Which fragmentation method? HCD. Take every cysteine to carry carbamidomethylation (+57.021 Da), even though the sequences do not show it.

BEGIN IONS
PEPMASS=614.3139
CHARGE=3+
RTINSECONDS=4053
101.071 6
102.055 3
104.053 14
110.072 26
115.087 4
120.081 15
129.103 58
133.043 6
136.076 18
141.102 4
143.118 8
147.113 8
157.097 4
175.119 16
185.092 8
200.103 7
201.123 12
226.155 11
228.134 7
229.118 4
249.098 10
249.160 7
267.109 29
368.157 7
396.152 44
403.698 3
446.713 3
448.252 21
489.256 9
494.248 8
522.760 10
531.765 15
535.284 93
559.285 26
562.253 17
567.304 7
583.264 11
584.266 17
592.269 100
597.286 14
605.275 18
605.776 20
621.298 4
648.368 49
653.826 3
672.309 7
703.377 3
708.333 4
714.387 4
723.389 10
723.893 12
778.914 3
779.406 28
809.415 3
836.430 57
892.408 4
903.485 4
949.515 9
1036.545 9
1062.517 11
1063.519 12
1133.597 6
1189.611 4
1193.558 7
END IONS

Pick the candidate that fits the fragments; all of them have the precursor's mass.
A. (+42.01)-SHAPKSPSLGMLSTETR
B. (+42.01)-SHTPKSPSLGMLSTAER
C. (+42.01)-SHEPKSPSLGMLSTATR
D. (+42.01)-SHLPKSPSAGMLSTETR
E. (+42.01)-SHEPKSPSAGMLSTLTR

C, (+42.01)-SHEPKSPSLGMLSTATR. Count the b and y ions that match: 2 for A, 4 for B, 22 for C, 2 for D and 12 for E.

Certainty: high
Assigned peaks:
102.055,a1
104.053,imm M
110.072,imm H
157.097,int SP-CO
175.119,y1
185.092,int SP
201.123,int SL
226.155,int PK
249.098,b2-H2O
267.109,b2
368.157,a3
396.152,b3
446.713,b8++
448.252,y4
494.248,b9-H2O++
522.760,b10-H2O++
531.765,b10++
535.284,y5
567.304,y11++
597.286,b11++
621.298,b5
648.368,y6
653.826,b12++
708.333,b6
714.387,y14-H2O++
723.389,y14++
723.893,y14++ 13C
778.914,y15-H2O++
779.406,y7
836.430,y8
892.408,b8
949.515,y9
1036.545,y10
1062.517,b10
1063.519,b10 13C
1133.597,y11
1193.558,b11